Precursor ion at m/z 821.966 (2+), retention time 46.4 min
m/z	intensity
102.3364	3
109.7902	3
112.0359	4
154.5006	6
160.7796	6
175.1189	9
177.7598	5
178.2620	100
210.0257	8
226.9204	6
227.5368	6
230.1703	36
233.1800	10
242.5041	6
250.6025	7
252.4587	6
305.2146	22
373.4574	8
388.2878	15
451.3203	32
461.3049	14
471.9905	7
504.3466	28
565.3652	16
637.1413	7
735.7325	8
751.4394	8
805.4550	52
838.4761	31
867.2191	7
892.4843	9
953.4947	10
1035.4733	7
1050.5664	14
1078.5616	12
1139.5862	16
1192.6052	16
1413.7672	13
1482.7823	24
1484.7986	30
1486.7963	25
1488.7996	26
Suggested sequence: AK(+304.21)WDSWNK(+304.21)
Conf.: 0.99
Other candidates: none found
Formula: C64[13C]14H117N15[15N]4O19
Calculated monoisotopic mass: 1641.9124 Da
Cleavages seen: 6 of 7
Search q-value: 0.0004
Protein's organism: Mus musculus
Precursor neutral mass: 1641.917 Da
Peak annotations:
y1	451.3203
y2	565.3652
y3	751.4394
y4	838.4761
y5	953.4947
y6	1139.5862
b2	504.3466
b4	805.4550
b5	892.4843
b6	1078.5616
b7	1192.6052
a6	1050.5664
cleaved tag	305.2146

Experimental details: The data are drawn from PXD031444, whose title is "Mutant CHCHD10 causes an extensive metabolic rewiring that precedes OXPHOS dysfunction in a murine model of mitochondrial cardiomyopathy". The sample was sourced from Mus musculus. Sample conditions: material: heart. Digestion was done with trypsin. How were the spectra acquired? On Orbitrap Fusion Lumos, using HCD.